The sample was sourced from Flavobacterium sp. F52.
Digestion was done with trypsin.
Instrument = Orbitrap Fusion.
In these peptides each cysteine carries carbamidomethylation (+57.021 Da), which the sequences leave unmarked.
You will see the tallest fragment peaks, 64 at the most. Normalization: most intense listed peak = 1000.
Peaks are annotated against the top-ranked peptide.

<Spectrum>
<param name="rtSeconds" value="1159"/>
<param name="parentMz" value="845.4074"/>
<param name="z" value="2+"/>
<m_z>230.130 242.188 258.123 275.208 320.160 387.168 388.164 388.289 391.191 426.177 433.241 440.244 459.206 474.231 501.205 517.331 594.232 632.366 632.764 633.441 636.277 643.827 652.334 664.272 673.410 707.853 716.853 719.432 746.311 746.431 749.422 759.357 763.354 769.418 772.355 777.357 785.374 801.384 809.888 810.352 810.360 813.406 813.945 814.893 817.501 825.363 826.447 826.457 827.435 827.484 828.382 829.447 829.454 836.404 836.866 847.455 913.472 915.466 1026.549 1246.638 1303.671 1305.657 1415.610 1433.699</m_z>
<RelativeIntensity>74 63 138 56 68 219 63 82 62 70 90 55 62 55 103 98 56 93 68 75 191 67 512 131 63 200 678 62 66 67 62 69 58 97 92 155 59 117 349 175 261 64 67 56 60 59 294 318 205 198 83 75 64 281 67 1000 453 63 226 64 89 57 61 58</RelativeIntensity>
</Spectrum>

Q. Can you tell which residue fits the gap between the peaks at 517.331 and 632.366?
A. It works out to 115.035, which fits aspartate (D) (residue mass 115.027).

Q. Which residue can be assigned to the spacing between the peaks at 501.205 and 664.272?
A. Taking the difference yields 163.067, in agreement with tyrosine (Y), residue mass 163.063.

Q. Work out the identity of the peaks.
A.
y2	275.208
y3	388.289
y4	517.331
y5	632.366
y6	769.418
y7	826.447
y8	913.472
y9	1026.549
y11	1246.638
y12	1303.671
y12++	652.334
y13++	716.853
y14++	809.888
b2	258.123
b3	387.168
b5	501.205
b6	664.272
b7	777.357
b13	1415.610
b14++	772.355
y12-NH3++	643.827
y13-H2O++	707.853
y14-NH3++	801.384
b4-H2O	426.177
b7-H2O	759.357
b14-H2O++	763.354
a2	230.130
a6	636.277
p-H2O++	836.404

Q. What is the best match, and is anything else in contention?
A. AWEGGYISGHDEIKK
Confidence: 90%

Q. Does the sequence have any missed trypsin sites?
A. Count: 1. Location: after K14.

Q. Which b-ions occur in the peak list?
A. b2, b3, b5, b6, b7, b13 and b14.

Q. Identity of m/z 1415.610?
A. The peak at m/z 1415.610 is b13: the first 13 residues (AWEGGYISGHDEI), charge 1+.